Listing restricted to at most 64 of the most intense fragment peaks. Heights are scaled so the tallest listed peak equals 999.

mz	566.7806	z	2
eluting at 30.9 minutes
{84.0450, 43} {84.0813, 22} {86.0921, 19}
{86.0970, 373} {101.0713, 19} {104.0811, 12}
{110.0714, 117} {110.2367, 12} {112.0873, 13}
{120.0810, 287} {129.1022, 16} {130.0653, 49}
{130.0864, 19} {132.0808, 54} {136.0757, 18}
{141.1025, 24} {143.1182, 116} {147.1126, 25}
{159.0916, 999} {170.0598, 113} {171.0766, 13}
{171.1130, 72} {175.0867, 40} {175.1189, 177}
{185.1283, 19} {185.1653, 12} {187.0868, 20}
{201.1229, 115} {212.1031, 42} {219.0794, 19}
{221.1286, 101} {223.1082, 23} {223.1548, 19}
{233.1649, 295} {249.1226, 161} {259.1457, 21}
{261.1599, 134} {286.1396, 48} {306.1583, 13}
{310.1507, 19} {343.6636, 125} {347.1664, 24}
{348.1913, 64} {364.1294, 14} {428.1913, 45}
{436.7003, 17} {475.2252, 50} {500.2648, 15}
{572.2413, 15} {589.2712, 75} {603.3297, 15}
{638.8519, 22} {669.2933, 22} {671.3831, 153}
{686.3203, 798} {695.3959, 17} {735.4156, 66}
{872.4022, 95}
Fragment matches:
175.1189  y1 +R
347.1664  y3 +GD
475.2252  y4 +Q
589.2712  y5 +N
686.3203  y6 +P
343.6636  y6++
872.4022  y7 +W
436.7003  y7++
261.1599  b2 +LF
572.2413  y5-NH3
669.2933  y6-NH3
428.1913  y7-NH3++
233.1649  a2
212.1031  int. PN
84.0450  immonium Q-NH3
86.0970  immonium L/I
101.0713  immonium Q
112.0873  immonium R-NH3
120.0810  immonium F
159.0916  immonium W
Possible identities: {"LFWPNQGDR": "99%"}
PTMs: none | Calculated monoisotopic mass: 1131.5461 Da | Error: +0.4 ppm | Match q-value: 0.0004 | Neutral mass: 1131.547 Da | Residues the ladder does not order: L1-F2, G7-D8

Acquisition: The digest was prepared with trypsin. The mass spectrometer was Q Exactive.